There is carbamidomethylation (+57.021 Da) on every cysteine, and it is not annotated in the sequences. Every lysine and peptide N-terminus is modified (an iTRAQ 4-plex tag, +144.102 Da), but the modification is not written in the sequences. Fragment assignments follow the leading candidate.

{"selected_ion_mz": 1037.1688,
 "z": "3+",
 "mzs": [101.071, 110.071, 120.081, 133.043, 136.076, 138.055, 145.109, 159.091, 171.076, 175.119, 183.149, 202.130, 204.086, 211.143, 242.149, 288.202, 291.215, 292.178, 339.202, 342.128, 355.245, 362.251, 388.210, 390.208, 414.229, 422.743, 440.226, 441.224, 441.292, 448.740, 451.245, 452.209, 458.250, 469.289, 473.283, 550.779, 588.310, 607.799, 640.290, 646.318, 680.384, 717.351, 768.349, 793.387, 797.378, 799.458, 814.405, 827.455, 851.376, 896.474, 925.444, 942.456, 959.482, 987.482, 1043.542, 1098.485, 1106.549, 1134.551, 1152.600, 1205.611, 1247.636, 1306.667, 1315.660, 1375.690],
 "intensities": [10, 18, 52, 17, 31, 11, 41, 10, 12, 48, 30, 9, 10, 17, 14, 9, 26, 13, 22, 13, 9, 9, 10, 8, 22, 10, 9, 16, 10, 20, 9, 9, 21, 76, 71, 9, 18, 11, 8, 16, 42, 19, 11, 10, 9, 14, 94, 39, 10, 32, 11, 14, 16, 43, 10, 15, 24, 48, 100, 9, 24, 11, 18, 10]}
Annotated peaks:
y1 +R	175.12
y2 +L	288.20
y4 +AN	473.28
y5 +D	588.31
y6 +E	717.35
y7 +P	814.41
y8 +Q	942.46
y10 +PL	1152.60
y11 +Y	1315.66
b2 +PL	355.25
b3 +N	469.29
b5 +PN	680.38
b6 +F	827.46
b7 +C	987.48
b8 +F	1134.55
b9 +L	1247.64
b10 +Q	1375.69
y7-NH3	797.38
y8-NH3	925.44
a3	441.29
a6	799.46
a7	959.48
a8	1106.55
int PL-CO	183.15
int PL	211.14
int LQ	242.15
int PLQ	339.20
int PED	342.13
int PEDANL	640.29
immonium Q	101.07
immonium F	120.08
immonium C(cam)	133.04
immonium Y	136.08
intact tag	145.11
Candidate sequences:
1. PLNPNFCFLQCTSAYPLQPEDANLR - confident
Error: -2.4 ppm | Cleavages seen: 17 of 24 | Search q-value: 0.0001 | Species: Mus musculus | Neutral mass: 3108.485 Da

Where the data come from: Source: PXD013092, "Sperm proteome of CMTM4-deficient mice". The sample analysed here came from Mus musculus. Conditions of this sample: material: sperm; itraq mix: Cmtm4 knockout and wild type. Proteins were digested with trypsin. Run on Q Exactive.